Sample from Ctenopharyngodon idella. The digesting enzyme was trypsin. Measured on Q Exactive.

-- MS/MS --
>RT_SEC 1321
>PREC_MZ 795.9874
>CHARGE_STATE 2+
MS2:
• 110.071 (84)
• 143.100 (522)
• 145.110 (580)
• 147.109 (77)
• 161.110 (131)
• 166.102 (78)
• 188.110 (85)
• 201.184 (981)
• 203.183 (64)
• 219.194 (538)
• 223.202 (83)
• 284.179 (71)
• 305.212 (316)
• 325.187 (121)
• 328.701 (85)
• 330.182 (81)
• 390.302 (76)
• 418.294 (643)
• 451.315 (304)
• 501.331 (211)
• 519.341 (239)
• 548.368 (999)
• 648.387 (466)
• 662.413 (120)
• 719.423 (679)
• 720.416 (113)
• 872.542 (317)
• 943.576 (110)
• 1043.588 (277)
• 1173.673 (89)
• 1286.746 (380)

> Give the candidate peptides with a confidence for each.
[+304.2054]-LTEAPLNPK[+304.2054]
Conf.: 99%
Next best: n/a

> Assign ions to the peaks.
y1 (451.315); y2 (548.368); y3 (662.413); y5 (872.542); y6 (943.576); y8 (1173.673); b1 (418.294); b2 (519.341); b3 (648.387); b4 (719.423); b7 (1043.588); b2-H2O (501.331); a1 (390.302); int PLN (325.187); intact tag (305.212)

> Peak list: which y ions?
y1, y2, y3, y5, y6 and y8.

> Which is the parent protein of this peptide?
Actin, cytoplasmic 1 (actb, P83751), residues 105 to 113 (shared; other genes: 2).

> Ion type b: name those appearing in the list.
b1, b2, b3, b4 and b7.